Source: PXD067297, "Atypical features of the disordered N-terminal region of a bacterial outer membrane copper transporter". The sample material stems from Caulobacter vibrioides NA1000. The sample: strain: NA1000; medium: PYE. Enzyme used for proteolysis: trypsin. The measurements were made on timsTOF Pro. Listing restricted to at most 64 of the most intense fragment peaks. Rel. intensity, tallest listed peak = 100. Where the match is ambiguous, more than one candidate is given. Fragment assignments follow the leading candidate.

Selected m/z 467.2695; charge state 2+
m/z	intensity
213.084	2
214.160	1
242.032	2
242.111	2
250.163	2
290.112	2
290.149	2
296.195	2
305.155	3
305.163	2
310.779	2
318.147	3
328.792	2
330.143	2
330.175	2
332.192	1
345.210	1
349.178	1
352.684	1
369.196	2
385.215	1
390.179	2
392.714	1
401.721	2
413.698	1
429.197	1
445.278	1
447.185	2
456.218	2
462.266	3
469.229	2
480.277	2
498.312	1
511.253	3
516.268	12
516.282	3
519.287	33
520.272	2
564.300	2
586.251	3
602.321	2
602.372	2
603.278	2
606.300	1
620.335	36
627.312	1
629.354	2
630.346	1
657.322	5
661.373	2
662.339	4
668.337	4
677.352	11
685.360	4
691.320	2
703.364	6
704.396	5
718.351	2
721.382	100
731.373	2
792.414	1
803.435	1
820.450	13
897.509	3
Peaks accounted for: y3 +SSR = 349.178, y4 +L = 462.266, y5 +G = 519.287, y6 +T = 620.335, y7 +T = 721.382, y8 +V = 820.450, y6-18 = 602.321, y7-17(2+) = 352.684, y8-18(2+) = 401.721, b3-18 = 296.195
ID: IVTTGLSSR - 0.99
PTMs: none
Formula: C39H72N12O14
Error: -5.0 ppm
Matched intensity: 58%
Backbone bonds with an ion: 6 of 8
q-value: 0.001
Precursor neutral mass: 932.524 Da
Specificity: one end was not made by the enzyme
Order not shown by the fragments: S7-R9